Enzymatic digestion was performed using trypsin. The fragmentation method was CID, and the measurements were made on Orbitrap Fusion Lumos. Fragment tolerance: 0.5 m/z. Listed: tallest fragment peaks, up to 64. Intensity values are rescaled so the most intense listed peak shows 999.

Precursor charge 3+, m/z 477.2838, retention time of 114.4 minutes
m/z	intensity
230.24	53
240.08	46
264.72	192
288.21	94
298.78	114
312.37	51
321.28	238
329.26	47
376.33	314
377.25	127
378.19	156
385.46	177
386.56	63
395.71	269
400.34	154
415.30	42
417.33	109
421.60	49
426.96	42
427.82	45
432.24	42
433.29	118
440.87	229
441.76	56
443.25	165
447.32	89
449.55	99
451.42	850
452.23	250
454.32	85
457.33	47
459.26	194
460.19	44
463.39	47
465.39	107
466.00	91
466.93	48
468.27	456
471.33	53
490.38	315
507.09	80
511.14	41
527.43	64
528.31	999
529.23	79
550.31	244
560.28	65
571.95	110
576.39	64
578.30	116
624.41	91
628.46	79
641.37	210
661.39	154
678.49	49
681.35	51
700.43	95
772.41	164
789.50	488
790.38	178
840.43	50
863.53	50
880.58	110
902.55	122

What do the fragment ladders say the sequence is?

The precursor appears at m/z 477.2838 with charge 3+; its neutral mass is 1428.830 Da.

y series | from C-terminus | start H2O + H+ (19.018):
y2 288.21: +269.19 = a gap (could be L/I + R, in either order)
y3 451.42: +163.21 = Y
y4 550.31: +98.89 = V
y5 678.49: +128.18 = Q
y? 789.50: +111.01 = a stretch that the mass alone does not identify
y? 902.55: +113.05 = L/I
The last y ion falls 527.29 short of MH+, which corresponds to a stretch that the mass alone does not identify

b series, N-terminal residue first, counted from a proton (1.007):
b1 329.26: +328.25 = V with the terminal +229.16
b2 400.34: +71.08 = A
b3 528.31: +127.97 = Q
b4 641.37: +113.06 = L/I
b? 880.58: +239.21 = a stretch that the mass alone does not identify

So far the sequence reads (+229.16)-VAQL[111.01 Da]QVY[269.19 Da], with masses in place of the unread parts. Mass does not tell L from I, so L stands for either.

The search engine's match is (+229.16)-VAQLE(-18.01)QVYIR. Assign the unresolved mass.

- E(-18.01): calculated 111.032, observed 111.01
- IR: calculated 269.185, observed 269.19
Whole peptide: calculated 1428.829 Da, measured 1428.830.

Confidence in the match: good
Peak labels: 528.31 = b3+; 451.42 = y3+; 789.50 = y6+; 490.38 = b7++; 395.71 = y6++; 452.23 = y3+ M+1; 550.31 = y4+; 440.87 = b6++; 641.37 = b4+; 790.38 = y6+ M+1; 400.34 = b2+; 902.55 = y7+; 433.29 = y3-H2O+; 880.58 = b6+; 571.95 = b8++; 288.21 = y2+; 624.41 = b4-NH3+; 628.46 = b9++; 529.23 = b3+ M+1; 863.53 = b6-NH3+; 678.49 = y5+; 329.26 = b1+